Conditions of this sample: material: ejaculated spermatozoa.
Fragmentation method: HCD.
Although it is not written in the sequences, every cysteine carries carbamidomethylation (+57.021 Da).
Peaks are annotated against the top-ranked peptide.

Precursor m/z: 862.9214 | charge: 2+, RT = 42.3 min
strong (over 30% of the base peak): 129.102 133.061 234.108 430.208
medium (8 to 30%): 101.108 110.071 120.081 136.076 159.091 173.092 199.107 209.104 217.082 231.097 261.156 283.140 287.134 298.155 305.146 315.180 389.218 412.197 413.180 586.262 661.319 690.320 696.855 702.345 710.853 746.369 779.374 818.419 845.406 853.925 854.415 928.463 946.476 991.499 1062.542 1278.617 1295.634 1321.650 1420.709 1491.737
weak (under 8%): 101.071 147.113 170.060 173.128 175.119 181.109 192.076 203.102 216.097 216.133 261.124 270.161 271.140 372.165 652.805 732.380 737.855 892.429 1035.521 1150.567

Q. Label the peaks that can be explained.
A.
mz,ion
133.06,y1 +N
234.11,y2 +T
305.15,y3 +A
779.37,y8
1035.52,y10 +KQ
1295.63,y12 +PY
315.18,b2 +KW
430.21,b3 +D
690.32,b5 +PY
818.42,b6 +K
946.48,b7 +Q
1150.57,b9 +GF
661.32,b11(2+) +GN
1420.71,b12 +V
710.85,b12(2+)
1491.74,b13 +A
746.37,b13(2+)
216.10,y2-H2O
217.08,y2-NH3
287.13,y3-H2O
1278.62,y12-NH3
298.16,b2-NH3
412.20,b3-H2O
413.18,b3-NH3
928.46,b7-H2O
652.81,b11-NH3(2+)
702.35,b12-NH3(2+)
737.86,b13-NH3(2+)
101.11,a1
854.42,parent-NH3(2+)
173.09,internal-AT
261.12,internal-PY
271.14,internal-GNV
389.22,internal-PYK
101.07,imm. Q
120.08,imm. F
136.08,imm. Y
159.09,imm. W

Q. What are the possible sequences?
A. KWDPYKQGFGNVATN [secure]

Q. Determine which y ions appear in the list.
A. y1, y2, y3, y8, y10 and y12.

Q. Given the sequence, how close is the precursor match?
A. The m/z should be 862.9232 in theory, so the error is -2.1 ppm.